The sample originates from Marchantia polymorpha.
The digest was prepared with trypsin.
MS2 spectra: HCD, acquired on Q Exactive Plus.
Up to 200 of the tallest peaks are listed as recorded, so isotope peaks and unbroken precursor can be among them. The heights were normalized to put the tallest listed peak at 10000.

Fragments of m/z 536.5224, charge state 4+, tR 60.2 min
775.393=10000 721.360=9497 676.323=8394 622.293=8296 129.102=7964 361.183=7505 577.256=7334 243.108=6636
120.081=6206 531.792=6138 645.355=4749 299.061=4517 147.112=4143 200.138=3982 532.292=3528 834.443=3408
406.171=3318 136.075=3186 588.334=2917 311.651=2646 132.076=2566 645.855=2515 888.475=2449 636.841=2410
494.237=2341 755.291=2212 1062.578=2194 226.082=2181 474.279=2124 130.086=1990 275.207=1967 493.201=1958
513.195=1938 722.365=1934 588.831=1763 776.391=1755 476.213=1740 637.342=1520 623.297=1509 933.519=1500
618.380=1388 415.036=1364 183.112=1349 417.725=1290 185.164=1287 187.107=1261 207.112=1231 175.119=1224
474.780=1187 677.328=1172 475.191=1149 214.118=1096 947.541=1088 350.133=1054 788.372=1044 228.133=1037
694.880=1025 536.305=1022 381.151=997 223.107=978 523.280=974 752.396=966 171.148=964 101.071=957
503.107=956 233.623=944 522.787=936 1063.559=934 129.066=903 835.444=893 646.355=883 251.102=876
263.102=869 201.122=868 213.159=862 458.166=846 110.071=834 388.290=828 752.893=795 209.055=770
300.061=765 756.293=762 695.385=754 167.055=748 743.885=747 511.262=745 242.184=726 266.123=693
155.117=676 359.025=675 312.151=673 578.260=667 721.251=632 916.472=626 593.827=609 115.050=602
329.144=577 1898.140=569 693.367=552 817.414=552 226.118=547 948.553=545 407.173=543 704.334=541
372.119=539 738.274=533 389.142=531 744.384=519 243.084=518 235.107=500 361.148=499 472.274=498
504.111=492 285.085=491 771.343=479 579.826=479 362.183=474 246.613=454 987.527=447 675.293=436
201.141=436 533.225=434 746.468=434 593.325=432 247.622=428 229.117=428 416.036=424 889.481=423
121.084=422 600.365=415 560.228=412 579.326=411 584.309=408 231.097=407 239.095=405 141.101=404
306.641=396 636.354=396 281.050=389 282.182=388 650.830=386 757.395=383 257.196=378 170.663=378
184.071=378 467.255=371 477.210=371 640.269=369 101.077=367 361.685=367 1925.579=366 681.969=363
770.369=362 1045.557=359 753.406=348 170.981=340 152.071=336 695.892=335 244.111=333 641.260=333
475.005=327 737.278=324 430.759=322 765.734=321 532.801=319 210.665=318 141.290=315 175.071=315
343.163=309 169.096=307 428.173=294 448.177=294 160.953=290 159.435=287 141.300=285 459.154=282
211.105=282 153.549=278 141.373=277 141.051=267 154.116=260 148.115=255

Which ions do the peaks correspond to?
y_1 +K 147.112
y_2 +K 275.207
y_3 +I 388.290
y_5 +TE 618.380
y_6 +K 746.468
y_7^2+ +N 430.759
y_8 +S 947.541
y_8^2+ 474.279
y_9 +D 1062.578
y_9^2+ 531.792
y_10^2+ +I 588.334
y_11^2+ +N 645.355
y_13^2+ +DV 752.396
b_2 +NQ 243.108
b_3 +Y 406.171
b_4 +S 493.201
b_5 +F 640.269
b_6 +D 755.291
y_1-18 129.102
y_1-17 130.086
y_2-18 257.196
y_5-18 600.365
y_9-17 1045.557
y_9-18^2+ 522.787
y_9-17^2+ 523.280
y_10-18^2+ 579.326
y_10-17^2+ 579.826
y_11-18^2+ 636.354
y_11-17^2+ 636.841
y_13-17^2+ 743.885
b_2-17 226.082
b_3-17 389.142
b_4-18 475.191
b_6-17 738.274
internal DVN 329.144
internal NID 343.163
internal SFD 350.133
internal KTEI 472.274
internal FDVN 476.213
internal YSFD 513.195
imm(Q) 101.071
imm(F) 120.081
imm(Y) 136.075
imm(F) M+1 121.084
y_1 M+1 148.115
b_2 M+1 244.111
b_3 M+1 407.173
y_8^2+ M+1 474.780
y_9^2+ M+1 532.292
y_10^2+ M+1 588.831
y_11-17^2+ M+1 637.342
y_11^2+ M+1 645.855
y_11^2+ M+2 646.355
y_13-17^2+ M+1 744.384
y_13^2+ M+1 752.893
b_6 M+1 756.293

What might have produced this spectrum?
NQYSFDVNIDSNKTEIKK
Confidence: confident
Lower-ranked matches: none in contention
Likely co-fragmented peptide: HQDIQVIVVTDGER/3 at m/z 536.95, with y_1 175.119, b_2 266.123, y_3 361.183, b_3 381.151, b_4 494.237, y_5 577.256, b_5 622.293, y_6 676.323, b_6 721.360, y_7 775.393, b_7 834.443, y_8 888.475